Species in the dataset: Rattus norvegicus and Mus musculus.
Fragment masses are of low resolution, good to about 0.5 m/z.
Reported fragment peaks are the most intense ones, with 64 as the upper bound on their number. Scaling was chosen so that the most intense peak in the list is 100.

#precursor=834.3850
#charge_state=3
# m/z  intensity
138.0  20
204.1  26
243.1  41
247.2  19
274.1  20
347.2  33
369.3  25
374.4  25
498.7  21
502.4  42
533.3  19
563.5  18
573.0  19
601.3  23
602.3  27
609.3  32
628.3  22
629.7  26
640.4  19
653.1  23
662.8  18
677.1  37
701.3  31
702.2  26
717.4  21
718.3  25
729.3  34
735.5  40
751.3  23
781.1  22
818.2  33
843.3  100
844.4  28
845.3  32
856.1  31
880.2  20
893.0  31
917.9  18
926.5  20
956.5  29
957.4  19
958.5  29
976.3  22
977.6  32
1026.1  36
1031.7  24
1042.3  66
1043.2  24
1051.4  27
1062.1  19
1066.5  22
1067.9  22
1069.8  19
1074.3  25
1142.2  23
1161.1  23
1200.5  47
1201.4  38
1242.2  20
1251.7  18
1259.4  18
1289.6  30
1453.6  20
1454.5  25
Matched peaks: nothing assigned
Best hit: unidentified